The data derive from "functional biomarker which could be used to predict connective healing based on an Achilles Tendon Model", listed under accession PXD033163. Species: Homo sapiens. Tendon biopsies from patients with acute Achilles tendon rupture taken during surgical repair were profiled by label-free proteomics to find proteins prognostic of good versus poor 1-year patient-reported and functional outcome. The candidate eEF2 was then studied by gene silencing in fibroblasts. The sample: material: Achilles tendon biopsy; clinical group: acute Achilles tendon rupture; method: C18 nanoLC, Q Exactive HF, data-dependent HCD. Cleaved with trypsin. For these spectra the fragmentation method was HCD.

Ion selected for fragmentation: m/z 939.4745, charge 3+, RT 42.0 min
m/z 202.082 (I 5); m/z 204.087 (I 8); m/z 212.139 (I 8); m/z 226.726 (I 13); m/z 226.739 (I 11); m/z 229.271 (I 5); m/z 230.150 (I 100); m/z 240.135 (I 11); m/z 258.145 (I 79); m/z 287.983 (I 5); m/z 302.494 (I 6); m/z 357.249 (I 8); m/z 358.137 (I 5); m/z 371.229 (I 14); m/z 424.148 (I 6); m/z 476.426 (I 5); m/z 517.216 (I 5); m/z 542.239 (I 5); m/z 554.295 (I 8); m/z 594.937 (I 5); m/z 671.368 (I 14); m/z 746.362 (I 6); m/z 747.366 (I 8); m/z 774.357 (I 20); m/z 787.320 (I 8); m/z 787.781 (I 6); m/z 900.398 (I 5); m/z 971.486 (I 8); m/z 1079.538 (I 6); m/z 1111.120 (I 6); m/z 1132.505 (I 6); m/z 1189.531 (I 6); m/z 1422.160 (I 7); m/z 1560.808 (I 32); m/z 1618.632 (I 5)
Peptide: (cam)-SLLSNVEGDNAVPMQHNNRPTQPLK
Chance of being right: 0.40
Runners-up: something unlisted 0.60
Peak labels:
| m/z | ion |
|---|---|
| 202.082 | internal-SN |
| 230.150 | a2 |
| 240.135 | b2-H2O |
| 258.145 | b2 |
| 357.249 | y3 |
| 358.137 | internal-GDNA |
| 371.229 | b3 |
| 554.295 | b5-H2O |
| 671.368 | b6 |
| 971.486 | y17-H2O++ |
| 1560.808 | y13 |